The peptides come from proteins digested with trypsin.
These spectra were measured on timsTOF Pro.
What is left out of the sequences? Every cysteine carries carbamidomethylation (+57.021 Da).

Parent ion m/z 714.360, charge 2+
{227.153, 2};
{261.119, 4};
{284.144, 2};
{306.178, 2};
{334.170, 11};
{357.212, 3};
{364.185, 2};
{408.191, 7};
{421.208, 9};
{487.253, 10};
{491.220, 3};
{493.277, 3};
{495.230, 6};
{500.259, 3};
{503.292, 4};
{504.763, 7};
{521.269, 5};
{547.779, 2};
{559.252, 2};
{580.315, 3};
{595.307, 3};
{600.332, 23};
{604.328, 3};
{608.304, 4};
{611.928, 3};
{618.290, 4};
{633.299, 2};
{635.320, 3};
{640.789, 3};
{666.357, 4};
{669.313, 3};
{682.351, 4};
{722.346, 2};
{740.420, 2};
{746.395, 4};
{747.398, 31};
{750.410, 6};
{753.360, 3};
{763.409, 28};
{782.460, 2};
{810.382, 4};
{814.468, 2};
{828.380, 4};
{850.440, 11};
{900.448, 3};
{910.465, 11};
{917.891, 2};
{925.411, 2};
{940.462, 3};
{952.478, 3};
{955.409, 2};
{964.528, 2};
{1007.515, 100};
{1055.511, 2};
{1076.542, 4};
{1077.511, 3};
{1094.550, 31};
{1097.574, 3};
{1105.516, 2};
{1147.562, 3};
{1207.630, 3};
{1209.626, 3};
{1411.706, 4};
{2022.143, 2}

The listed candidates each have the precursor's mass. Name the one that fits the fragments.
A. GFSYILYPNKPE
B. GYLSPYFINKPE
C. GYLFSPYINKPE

GYLSPYFINKPE, candidate B.

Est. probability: 99%
Peak assignments:
306.178 → a3
334.170 → b3
364.185 → int. YLS
408.191 → int. PYF
421.208 → b4
487.253 → y4
500.259 → b5-H2O
503.292 → int. FINK
547.779 → y9^2
595.307 → y10-H2O^2
600.332 → y5
604.328 → y10^2
635.320 → int. PYFIN
747.398 → y6
763.409 → int. PYFINK
810.382 → b7-H2O
828.380 → b7
910.465 → y7
1007.515 → y8
1055.511 → b9
1076.542 → y9-H2O
1077.511 → y9-NH3
1094.550 → y9
1207.630 → y10